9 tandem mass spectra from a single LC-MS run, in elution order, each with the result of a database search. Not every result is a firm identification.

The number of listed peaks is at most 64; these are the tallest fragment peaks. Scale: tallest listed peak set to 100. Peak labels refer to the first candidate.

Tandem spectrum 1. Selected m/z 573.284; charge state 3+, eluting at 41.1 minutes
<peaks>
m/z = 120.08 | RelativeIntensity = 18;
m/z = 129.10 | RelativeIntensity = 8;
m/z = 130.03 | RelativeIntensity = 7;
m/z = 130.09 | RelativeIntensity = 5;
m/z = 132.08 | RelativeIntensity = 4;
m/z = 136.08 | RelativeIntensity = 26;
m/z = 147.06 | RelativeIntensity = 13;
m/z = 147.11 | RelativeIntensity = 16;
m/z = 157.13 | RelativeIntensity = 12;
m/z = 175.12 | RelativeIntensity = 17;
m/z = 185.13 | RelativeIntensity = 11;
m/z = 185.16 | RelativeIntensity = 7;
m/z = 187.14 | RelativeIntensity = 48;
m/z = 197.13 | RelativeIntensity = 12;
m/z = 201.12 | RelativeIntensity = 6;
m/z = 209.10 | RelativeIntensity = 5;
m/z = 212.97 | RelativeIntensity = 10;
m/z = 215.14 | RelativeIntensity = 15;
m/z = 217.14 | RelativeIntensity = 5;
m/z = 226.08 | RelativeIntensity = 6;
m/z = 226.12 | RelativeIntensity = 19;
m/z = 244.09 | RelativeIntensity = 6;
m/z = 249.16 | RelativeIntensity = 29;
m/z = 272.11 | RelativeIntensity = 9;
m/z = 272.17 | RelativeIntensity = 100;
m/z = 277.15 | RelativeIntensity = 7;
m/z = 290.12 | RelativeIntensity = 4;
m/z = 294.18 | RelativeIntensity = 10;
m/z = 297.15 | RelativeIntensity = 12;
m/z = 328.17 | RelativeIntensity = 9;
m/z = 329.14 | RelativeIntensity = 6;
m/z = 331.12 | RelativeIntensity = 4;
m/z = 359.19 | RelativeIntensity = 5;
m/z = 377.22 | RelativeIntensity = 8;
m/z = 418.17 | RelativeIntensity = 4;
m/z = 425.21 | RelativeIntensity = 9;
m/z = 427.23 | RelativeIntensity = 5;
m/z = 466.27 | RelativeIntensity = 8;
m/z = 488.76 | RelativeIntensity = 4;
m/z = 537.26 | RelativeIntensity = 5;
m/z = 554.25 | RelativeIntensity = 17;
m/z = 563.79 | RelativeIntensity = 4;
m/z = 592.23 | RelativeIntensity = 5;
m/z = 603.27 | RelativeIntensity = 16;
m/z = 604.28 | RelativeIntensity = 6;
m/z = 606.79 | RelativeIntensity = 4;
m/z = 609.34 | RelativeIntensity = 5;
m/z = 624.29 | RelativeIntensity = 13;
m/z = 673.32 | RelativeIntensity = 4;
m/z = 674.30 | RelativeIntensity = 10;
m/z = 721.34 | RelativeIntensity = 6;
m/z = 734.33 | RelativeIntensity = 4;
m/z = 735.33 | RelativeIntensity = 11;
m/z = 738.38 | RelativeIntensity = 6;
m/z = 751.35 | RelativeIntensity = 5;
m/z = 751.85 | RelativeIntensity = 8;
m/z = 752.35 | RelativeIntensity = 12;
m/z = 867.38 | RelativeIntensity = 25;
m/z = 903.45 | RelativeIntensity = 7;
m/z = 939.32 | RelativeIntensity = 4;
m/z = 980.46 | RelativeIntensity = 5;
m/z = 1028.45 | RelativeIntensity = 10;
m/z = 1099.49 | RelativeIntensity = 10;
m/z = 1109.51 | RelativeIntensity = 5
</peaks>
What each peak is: y1 147.11, y2 294.18, y4 537.26, y5 624.29, y6 752.35, y7 867.38, y8 980.46, y9 1109.51, b2 185.13, b6 609.34, b7 738.38, y1-H2O 129.10, y1-NH3 130.09, y2-NH3 277.15, y6-H2O 734.33, y6-NH3 735.33, b7-NH3 721.34, a2 157.13, int(APQ) 297.15, int(AQE) 329.14, int(DQS) 331.12, int(PQAQ) 425.21, int(PQAQE) 554.25, immonium F 120.08
Suggested sequence: LAPQAQEIDQSNEFK
Confidence: very strong
Modified residues: none | Precursor neutral mass: 1716.830 Da

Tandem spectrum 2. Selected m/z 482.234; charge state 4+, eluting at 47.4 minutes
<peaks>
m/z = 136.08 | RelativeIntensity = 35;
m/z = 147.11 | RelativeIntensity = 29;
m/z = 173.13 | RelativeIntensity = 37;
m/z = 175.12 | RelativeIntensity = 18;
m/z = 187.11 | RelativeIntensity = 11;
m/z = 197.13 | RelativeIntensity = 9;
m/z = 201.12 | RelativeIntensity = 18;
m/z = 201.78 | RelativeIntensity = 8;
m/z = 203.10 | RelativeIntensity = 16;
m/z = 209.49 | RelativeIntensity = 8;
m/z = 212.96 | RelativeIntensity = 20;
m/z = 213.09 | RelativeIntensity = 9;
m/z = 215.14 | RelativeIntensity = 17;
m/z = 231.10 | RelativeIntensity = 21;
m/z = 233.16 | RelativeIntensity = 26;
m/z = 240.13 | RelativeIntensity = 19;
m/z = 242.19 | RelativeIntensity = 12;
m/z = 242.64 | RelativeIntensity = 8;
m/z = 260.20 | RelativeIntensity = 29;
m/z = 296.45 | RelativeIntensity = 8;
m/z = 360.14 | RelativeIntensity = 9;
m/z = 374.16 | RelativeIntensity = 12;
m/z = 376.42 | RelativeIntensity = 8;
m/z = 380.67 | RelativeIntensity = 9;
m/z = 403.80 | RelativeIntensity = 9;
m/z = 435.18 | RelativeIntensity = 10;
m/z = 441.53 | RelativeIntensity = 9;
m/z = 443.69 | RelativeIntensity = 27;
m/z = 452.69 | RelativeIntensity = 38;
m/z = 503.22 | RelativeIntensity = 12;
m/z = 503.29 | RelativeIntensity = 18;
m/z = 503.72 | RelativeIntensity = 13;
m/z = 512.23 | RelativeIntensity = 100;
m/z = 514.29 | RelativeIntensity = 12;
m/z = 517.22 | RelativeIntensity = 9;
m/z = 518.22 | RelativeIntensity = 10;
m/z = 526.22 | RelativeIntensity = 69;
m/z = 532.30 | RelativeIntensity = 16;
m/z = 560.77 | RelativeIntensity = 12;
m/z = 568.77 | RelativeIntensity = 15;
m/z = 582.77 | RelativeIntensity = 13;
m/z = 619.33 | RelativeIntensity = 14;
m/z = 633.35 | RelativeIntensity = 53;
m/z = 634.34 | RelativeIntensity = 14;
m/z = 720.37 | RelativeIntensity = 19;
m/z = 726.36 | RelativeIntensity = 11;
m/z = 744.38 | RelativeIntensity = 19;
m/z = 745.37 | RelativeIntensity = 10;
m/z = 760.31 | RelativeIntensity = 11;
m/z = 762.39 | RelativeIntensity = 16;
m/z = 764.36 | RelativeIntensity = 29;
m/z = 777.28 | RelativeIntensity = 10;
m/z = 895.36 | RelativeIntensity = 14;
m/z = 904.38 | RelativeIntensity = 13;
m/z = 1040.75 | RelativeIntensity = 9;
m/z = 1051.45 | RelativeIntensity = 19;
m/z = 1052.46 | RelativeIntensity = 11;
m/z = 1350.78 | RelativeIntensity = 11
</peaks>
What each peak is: y1 147.11, y2 260.20, y4 532.30, y5 633.35, y6 762.39, b6++ 380.67, b8 904.38, b8++ 452.69, b9 1051.45, b9++ 526.22, b10++ 582.77, y2-H2O 242.19, y4-H2O 514.29, y6-H2O 744.38, b8-H2O++ 443.69, b9-H2O++ 517.22, int(ETE[Methyl]) 374.16, immonium Y 136.08
Suggested sequence: KYDTDHSGFIETE[Methyl]ELK
Confidence: weak
Other candidates: KYDTDHSGFIETEE[Methyl]LK (weak)
These differ only in where the modification sits.
Precursor neutral mass: 1924.907 Da

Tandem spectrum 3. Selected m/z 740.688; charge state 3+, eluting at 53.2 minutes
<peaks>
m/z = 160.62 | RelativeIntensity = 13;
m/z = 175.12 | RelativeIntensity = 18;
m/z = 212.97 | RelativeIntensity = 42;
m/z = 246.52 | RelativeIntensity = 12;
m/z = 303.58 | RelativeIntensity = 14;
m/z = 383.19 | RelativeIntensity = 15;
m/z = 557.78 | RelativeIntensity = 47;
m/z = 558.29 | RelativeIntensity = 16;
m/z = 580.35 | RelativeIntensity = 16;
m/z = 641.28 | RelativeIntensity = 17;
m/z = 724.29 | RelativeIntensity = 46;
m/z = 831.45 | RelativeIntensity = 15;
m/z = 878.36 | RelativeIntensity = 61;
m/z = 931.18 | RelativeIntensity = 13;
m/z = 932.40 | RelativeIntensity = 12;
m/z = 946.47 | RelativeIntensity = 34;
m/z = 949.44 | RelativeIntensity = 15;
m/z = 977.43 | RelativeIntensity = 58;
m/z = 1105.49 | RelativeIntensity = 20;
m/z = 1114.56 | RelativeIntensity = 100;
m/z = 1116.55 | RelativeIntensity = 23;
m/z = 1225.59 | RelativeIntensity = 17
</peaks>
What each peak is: none made
Suggested sequence: no confident match
Precursor neutral mass: 2219.042 Da

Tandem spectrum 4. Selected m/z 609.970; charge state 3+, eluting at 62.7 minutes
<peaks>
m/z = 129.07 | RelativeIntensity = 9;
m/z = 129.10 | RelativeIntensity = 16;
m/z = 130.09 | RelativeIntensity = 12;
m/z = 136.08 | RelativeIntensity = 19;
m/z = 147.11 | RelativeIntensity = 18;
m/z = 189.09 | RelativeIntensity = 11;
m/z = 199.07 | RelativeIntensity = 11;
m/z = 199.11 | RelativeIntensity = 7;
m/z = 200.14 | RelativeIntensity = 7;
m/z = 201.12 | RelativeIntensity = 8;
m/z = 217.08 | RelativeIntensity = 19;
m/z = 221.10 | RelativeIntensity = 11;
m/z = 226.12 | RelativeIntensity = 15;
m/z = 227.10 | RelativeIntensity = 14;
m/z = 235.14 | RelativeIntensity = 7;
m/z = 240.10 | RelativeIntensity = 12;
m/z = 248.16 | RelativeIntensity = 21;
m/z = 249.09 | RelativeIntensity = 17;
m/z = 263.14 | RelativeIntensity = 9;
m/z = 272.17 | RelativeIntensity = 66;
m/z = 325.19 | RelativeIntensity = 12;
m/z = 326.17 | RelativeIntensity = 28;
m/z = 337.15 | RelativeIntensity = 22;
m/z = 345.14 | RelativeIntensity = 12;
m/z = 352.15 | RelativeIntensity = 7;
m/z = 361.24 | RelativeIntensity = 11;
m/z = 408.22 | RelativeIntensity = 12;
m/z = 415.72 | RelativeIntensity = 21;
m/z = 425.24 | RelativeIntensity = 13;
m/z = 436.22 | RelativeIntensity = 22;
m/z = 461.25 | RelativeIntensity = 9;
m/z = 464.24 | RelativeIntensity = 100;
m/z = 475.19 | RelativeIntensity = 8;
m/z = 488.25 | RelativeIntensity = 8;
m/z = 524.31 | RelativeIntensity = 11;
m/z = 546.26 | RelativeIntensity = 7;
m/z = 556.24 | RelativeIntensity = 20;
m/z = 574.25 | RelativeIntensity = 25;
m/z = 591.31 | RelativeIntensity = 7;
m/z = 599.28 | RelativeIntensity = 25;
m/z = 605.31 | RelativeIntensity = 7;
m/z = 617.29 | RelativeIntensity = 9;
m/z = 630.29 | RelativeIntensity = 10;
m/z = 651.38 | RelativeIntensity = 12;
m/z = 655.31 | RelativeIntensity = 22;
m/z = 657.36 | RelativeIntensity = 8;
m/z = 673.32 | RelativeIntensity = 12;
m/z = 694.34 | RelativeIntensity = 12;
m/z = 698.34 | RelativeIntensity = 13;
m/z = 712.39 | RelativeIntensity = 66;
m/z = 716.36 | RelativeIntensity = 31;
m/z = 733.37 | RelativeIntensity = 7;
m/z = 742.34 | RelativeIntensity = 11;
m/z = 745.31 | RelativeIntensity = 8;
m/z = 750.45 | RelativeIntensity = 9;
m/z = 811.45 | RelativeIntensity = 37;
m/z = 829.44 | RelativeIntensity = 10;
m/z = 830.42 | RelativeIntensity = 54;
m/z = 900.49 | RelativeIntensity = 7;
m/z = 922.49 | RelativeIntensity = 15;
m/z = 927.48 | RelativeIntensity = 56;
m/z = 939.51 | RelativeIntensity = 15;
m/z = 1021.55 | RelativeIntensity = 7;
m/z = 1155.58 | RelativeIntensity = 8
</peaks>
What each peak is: y1 147.11, y2 248.16, y3 361.24, y4 524.31, y6 712.39, y7 811.45, y8 939.51, y10 1155.58, b2 249.09, b4 475.19, b5 574.25, b6 673.32, y1-H2O 129.10, y1-NH3 130.09, y8-NH3 922.49, y8-H2O++ 461.25, y13-NH3++ 733.37, b5-H2O 556.24, b6-H2O 655.31, b7-H2O 742.34, a2 221.10, a5 546.26, int(PEV) 326.17, int(SEQ) 345.14, int(TSY) 352.15, int(PEVV) 425.24, immonium Y 136.08
Suggested sequence: M[Oxidation]TPEVVSEQVTSYLTK
Confidence: very strong
Modified residues: oxidation on M1 | Precursor neutral mass: 1826.888 Da

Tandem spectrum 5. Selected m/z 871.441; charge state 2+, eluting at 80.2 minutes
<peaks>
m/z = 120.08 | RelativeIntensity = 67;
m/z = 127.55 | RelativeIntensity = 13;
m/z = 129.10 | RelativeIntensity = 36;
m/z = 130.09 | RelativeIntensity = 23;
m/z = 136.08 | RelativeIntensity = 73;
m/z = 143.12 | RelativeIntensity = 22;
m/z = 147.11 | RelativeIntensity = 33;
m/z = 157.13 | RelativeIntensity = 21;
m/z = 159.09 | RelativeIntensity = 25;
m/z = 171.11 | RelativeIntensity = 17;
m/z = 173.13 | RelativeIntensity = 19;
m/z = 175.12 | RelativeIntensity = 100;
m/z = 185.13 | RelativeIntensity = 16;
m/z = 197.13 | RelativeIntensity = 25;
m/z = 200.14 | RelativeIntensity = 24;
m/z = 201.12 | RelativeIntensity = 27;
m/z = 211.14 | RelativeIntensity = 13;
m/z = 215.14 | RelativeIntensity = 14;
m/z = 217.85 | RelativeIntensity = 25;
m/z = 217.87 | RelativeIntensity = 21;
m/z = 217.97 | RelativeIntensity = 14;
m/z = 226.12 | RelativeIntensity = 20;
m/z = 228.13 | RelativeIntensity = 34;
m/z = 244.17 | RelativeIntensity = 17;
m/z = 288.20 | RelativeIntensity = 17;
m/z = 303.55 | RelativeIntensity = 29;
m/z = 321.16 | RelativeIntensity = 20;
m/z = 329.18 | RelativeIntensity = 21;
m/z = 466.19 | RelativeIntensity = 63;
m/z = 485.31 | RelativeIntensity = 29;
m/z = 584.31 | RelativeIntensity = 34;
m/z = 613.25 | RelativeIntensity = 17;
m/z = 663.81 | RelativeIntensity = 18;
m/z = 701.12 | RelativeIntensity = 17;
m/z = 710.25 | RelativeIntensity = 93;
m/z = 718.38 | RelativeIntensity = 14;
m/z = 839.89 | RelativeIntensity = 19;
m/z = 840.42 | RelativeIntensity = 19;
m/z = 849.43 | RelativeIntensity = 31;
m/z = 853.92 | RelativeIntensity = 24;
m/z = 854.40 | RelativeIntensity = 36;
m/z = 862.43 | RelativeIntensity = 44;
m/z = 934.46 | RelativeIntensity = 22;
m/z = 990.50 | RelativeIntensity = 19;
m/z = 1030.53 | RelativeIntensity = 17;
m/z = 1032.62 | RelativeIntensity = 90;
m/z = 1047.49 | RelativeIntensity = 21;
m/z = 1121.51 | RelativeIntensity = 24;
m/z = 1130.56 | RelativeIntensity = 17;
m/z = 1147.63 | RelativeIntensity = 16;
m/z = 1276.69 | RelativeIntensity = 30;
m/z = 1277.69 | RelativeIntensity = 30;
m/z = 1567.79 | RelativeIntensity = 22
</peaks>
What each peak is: y1 175.12, y9 1032.62, y11 1276.69, b2 171.11, b3 228.13, b4 329.18, b5 466.19, b7 710.25, b11 1121.51, y2-NH3 321.16, a2 143.12, a3 200.14, parent-H2O++ 862.43, int(AI-CO) 157.13, int(AI) 185.13, immonium Y 136.08, y11 M+1 1277.69
Suggested sequence: GLGTDEDAIINVLAYR and a sodium ion in place of a proton (+21.982 Da), position not fixed by the fragments
Confidence: strong
Precursor neutral mass: 1740.867 Da

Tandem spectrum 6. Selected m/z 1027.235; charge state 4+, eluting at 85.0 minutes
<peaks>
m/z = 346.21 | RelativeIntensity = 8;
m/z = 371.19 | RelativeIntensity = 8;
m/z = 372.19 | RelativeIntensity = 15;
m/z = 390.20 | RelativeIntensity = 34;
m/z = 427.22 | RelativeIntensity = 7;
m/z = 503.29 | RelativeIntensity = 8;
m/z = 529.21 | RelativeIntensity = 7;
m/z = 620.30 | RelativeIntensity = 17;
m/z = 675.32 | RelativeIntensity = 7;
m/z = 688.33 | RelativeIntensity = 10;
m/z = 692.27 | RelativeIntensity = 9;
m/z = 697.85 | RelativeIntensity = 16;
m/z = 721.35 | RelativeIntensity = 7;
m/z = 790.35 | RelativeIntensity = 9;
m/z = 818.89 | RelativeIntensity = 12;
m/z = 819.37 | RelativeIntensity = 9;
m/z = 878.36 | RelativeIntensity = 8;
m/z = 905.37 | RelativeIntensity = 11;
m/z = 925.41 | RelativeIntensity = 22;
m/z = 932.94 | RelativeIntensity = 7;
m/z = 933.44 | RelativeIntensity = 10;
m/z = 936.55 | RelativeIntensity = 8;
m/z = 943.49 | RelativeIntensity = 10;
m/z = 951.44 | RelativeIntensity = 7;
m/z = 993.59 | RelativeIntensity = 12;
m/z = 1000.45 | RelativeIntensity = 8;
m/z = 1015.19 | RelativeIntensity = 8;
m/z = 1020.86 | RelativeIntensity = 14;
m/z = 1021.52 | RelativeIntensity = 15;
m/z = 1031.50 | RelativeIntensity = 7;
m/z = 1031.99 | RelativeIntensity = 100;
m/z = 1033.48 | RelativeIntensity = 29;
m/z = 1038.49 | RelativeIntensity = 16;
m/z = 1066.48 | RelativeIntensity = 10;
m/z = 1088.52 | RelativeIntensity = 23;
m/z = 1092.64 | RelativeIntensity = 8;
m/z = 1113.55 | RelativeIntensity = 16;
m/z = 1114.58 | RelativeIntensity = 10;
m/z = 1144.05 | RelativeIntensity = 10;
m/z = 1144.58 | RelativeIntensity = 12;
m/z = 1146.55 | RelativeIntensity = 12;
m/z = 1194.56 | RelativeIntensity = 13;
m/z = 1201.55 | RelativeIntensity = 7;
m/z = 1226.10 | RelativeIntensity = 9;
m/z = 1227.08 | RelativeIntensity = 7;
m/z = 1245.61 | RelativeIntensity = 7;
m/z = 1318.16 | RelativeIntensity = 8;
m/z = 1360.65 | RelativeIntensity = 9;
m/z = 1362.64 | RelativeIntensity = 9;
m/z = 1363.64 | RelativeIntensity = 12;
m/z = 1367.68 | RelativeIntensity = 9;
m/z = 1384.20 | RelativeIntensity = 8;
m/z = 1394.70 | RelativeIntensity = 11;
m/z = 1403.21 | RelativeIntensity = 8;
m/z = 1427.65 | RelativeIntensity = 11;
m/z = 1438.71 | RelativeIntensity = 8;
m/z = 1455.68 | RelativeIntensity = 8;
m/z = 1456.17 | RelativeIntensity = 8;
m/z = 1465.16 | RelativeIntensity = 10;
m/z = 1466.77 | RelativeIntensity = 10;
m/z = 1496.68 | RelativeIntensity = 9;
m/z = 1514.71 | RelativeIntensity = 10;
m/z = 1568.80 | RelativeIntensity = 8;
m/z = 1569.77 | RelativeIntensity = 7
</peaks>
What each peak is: y5 675.32, y6 790.35, y7 905.37, y8 1033.48, y9 1146.55, y10 1245.61, y11 1360.65, y13++ 818.89, y15++ 932.94, y17++ 1031.99, y17+++ 688.33, y18++ 1088.52, y20++ 1226.10, y23++ 1362.64, y24++ 1455.68, b3 390.20, b4 503.29, b8 1031.50, b9 1194.56, y19-NH3++ 1144.05, b3-H2O 372.19, int(PTLD) 427.22, int(PEC[Propionamide]Q) 529.21, int(PEC[Propionamide]QY) 692.27, y15++ M+1 933.44
Suggested sequence: ELFLPEC[Propionamide]QYWGSEFQLPTLDFEDVLKDDEHAYR picked at isotope +2
Confidence: very strong
Modified residues: propionamide on C7 | Precursor neutral mass: 4104.911 Da (M+2 peak)

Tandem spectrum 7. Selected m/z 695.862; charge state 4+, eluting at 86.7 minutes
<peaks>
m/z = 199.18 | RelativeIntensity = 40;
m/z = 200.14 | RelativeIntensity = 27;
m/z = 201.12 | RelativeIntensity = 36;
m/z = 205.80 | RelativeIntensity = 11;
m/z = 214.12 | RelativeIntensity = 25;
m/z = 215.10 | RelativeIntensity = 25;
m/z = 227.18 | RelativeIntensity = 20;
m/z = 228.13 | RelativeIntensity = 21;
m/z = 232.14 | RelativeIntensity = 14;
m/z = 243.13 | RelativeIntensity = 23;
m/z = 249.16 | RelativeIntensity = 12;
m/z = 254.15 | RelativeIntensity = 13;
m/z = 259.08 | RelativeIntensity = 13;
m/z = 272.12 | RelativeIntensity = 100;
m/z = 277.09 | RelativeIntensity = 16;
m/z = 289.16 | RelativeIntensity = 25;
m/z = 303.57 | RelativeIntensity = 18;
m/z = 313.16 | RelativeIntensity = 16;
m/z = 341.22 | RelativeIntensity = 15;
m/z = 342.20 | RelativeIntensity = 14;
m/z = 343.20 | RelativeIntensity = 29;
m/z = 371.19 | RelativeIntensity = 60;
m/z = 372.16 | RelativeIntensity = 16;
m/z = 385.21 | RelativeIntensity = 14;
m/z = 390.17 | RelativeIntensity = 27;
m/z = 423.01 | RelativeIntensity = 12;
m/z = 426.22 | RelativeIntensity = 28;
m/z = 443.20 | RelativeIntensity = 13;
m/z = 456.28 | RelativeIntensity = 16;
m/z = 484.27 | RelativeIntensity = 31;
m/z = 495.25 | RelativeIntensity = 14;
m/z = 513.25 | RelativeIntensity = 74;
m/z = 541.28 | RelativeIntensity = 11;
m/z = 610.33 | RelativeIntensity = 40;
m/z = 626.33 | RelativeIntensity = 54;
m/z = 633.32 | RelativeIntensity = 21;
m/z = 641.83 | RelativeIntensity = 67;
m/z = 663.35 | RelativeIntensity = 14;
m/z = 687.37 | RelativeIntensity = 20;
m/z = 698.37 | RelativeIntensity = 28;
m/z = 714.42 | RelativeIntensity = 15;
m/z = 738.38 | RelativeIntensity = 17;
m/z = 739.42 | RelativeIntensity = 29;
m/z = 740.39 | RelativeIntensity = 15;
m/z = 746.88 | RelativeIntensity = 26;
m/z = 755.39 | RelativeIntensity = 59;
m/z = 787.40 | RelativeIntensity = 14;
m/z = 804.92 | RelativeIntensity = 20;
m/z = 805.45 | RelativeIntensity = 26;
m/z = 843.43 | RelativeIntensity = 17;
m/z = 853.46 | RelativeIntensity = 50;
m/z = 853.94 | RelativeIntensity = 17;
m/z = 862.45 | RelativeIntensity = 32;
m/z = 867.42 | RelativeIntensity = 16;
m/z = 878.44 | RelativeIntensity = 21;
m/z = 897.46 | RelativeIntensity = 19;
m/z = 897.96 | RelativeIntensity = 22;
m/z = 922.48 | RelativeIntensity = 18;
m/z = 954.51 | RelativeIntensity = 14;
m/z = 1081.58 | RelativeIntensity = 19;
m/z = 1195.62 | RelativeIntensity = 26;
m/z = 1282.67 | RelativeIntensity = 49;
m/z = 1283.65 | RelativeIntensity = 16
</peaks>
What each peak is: y2 232.14, y3 289.16, y4 426.22, y5 513.25, y6 626.33, y7 739.42, y8 853.46, y10 1081.58, y10++ 541.28, y11 1195.62, y12 1282.67, y12++ 641.83, y13++ 698.37, y14++ 755.39, y15++ 804.92, y16++ 862.45, y17++ 897.96, y18++ 954.51, b3 272.12, b4 371.19, b5 484.27, y5-H2O 495.25, y12-NH3++ 633.32, y14-NH3++ 746.88, y16-NH3++ 853.94, a4 343.20, a5 456.28, int(II-CO) 199.18, int(NL-CO) 200.14, int(LS) 201.12, int(VN) 214.12, int(VD) 215.10, int(II) 227.18, int(NL) 228.13, int(IE) 243.13, int(EM[Oxidation]-H2O) 259.08, int(EM[Oxidation]) 277.09, int(LNL) 341.22, int(IEM[Oxidation]-H2O) 372.16, int(IEM[Oxidation]) 390.17
Suggested sequence: GVDVIIEM[Oxidation]LAN[Deamidated]VNLSNDLNLLSHGGR
Confidence: strong
Modified residues: oxidation on M8 and deamidation on N11 | Precursor neutral mass: 2779.419 Da

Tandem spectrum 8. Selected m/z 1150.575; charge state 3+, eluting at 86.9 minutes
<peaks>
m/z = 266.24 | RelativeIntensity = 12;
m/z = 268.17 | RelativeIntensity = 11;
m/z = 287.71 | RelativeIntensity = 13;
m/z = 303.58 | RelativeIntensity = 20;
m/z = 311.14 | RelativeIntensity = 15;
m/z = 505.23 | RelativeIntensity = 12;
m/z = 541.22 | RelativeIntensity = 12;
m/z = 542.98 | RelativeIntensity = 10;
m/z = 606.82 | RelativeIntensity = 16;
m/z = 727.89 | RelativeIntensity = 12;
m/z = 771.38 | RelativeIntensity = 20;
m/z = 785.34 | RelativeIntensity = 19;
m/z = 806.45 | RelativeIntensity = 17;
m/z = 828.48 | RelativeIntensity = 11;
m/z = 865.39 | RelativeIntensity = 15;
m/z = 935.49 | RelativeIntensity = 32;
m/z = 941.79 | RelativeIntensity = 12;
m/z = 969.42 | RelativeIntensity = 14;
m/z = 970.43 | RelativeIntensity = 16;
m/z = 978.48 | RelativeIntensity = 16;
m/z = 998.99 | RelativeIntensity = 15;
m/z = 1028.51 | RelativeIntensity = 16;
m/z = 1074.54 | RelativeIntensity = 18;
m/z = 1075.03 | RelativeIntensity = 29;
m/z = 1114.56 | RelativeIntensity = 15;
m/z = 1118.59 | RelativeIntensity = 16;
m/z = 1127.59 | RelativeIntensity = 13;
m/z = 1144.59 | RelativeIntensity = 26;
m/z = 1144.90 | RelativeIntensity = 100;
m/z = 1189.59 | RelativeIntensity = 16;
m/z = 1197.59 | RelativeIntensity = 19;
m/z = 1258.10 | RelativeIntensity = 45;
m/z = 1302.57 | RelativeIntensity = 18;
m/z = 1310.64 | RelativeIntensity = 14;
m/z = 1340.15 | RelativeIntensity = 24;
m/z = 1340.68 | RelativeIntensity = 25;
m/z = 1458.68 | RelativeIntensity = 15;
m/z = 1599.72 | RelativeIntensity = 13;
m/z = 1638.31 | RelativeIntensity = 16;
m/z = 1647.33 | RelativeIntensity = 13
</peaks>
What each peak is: y7 806.45, y8 935.49, y24++ 1340.15, y30++ 1647.33, b7 771.38, b10 1028.51, b12++ 606.82, b14++ 727.89, b22++ 1189.59, b23++ 1258.10, b30++ 1638.31, parent-NH3+++ 1144.90
Suggested sequence: RPPTFGDASVIALELLNSGYEFDEGSIIFNR, carrying a sodium ion in place of a proton (+21.982 Da) at an undetermined site
Confidence: weak
Precursor neutral mass: 3448.703 Da

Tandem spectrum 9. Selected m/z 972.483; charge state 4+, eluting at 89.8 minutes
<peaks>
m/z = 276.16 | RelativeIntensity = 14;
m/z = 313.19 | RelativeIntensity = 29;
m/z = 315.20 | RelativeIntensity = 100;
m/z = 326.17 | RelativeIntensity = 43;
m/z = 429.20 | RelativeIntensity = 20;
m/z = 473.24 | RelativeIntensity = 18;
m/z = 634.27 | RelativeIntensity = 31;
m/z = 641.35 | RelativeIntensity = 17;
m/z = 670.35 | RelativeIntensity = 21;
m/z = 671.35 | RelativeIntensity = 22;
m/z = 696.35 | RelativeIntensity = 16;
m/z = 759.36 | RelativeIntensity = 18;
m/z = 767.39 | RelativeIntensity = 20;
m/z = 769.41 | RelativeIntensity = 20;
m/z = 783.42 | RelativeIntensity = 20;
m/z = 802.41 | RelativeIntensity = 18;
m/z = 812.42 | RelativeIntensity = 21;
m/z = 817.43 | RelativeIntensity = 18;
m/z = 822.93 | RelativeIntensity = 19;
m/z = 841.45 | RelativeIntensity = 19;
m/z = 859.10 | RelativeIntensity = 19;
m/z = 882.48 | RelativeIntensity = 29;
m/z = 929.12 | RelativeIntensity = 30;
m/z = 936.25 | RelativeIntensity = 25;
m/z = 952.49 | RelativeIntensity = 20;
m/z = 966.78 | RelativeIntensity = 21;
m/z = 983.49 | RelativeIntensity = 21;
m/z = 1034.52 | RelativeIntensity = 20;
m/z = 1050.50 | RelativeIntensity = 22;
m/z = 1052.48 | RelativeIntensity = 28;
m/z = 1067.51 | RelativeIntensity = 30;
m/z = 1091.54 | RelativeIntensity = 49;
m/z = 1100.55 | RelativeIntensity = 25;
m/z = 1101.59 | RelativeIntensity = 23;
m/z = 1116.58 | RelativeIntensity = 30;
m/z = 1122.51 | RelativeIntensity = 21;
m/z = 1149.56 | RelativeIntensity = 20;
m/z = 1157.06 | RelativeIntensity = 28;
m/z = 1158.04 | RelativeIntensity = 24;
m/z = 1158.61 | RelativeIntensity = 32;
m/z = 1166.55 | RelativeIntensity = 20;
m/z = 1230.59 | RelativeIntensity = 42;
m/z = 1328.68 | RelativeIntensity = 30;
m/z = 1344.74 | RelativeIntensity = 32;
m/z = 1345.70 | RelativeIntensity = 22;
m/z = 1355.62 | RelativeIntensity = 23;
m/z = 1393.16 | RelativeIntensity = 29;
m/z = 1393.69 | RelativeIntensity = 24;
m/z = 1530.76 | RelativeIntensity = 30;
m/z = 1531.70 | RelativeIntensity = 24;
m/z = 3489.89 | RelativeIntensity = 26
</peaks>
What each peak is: y3 315.20, y8 817.43, y12 1328.68, y14 1530.76, b3 313.19, b6 670.35, b7 783.42, b8 882.48, b10 1100.55, b9-NH3 952.49, int(PDI) 326.17, int(PDIF) 473.24, b6 M+1 671.35
Suggested sequence: LQAIEDLVSMPDIFMDTSYAIAMHFNLSTSQVPAK picked at isotope +3
Confidence: strong
Modified residues: none | Precursor neutral mass: 3885.903 Da (M+3 peak)

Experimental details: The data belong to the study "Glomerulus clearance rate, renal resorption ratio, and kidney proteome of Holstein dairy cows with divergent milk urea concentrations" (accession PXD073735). This one is from Bos taurus. Experimental condition: strain: German Holstein; material: kidney cortex and medulla; medium: total mixed ration, 15% crude protein. Peptides were generated by digestion with trypsin. Instrument: Q Exactive HF.